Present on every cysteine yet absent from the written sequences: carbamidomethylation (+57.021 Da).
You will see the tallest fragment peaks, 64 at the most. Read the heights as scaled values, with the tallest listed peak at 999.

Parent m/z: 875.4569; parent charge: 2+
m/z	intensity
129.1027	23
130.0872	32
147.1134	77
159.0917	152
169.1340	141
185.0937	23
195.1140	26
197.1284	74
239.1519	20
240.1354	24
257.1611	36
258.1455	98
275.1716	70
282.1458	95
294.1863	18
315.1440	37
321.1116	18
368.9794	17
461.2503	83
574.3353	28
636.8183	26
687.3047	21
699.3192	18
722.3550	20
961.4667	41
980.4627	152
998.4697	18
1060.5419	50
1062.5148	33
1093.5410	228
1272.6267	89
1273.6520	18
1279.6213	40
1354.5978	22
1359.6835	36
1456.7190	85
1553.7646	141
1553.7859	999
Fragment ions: 1553.7859 [y13], 159.0917 [imm. W], 169.1340 [a2], 258.1455 [y2-NH3], 282.1458 [int(PPS)], 1272.6267 [y10], 1456.7190 [y12], 461.2503 [y3], 147.1134 [y1], 197.1284 [b2], 275.1716 [y2], 961.4667 [y7], 315.1440 [int(WQ)], 1359.6835 [y11], 257.1611 [y2-H2O], 1062.5148 [y8], 130.0872 [y1-NH3], 574.3353 [y4], 636.8183 [y10++], 195.1140 [int(PP)], 185.0937 [int(PS)], 129.1027 [y1-H2O], 699.3192 [int(PLTEEE)], 294.1863 [b3]
Top candidate: PVPPSPLTEEEIWQK
ID confidence: 99%
Modified residues: none; Error: +0.4 ppm; Share of listed intensity explained: 75%; Cleavages seen: 10 of 14

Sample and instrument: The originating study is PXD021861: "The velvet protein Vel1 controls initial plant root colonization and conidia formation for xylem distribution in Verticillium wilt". organism=Verticillium dahliae JR2. Experimental condition: strain: JR2; material: mycelium; medium: potato dextrose medium; time: 72 h growth; extract: GFP-Trap affinity pull-down. Enzymatic digestion was performed using trypsin. Measurements were performed with Q Exactive HF as the instrument. Multiply charged fragments may be listed at their singly charged m/z, since the data were charge-deconvoluted.